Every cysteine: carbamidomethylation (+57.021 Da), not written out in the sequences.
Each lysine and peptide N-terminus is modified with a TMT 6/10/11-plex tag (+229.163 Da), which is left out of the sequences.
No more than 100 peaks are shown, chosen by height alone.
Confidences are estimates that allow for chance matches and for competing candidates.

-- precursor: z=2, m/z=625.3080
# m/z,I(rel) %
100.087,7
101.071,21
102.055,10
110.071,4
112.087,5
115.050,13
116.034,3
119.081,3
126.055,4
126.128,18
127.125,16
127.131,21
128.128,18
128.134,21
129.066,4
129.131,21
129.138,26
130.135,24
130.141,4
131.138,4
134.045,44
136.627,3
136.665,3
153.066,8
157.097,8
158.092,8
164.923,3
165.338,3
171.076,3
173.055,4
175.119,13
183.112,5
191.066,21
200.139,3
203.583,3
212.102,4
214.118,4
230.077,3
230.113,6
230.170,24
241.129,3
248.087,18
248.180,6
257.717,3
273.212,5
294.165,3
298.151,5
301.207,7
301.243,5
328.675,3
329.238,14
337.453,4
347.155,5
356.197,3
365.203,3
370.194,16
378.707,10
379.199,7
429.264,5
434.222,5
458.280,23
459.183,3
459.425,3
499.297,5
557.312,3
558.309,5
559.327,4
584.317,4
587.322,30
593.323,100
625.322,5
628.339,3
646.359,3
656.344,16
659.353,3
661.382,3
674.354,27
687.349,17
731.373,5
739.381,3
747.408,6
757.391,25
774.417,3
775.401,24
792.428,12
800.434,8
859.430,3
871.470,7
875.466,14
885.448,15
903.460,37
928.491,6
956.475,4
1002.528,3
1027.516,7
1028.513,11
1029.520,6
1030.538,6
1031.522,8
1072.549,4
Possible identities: {"VEESTQVGGD": 0.99}
Modified residues: only the fixed ones | Molecular formula: C48[13C]4H85N12[15N]O22 | Theoretical neutral mass: 1248.6037 Da | Precursor error: -1.8 ppm | Intensity explained: 56% | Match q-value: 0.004 | Species: Mus musculus | Neutral mass: 1248.601 Da | Order taken from the database: none
Explained peaks:
imm. Q 101.071
imm. E 102.055
y1-H2O+ 116.034
tag reporter 126.128
tag reporter 127.125
tag reporter 127.131
tag reporter 128.128
tag reporter 128.134
tag reporter 129.131
tag reporter 129.138
tag reporter 130.135
tag reporter 130.141
tag reporter 131.138
y1+ 134.045
y2-H2O+ 173.055
y2+ 191.066
internal VGG 214.118
y3-H2O+ 230.077
tag ion 230.170
y3+ 248.087
a1+ 301.243
b1+ 329.238
y4+ 347.155
b2+ 458.280
a3+ 559.327
b3+ 587.322
a4+ 646.359
b4-H2O+ 656.344
b4+ 674.354
a5+ 747.408
b5-H2O+ 757.391
b5+ 775.401
a6+ 875.466
b6-H2O+ 885.448
b6+ 903.460
b7+ 1002.528

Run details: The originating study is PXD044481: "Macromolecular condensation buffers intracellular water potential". The sample originates from Mus musculus. Conditions of this sample: material: primary lung fibroblasts; tmt channels: control, hypoosmotic, hyperosmotic, low temperature, high temperature (duplicates) mixed in one run. The digestion used trypsin. Fragmentation by HCD; spectra measured on Q Exactive.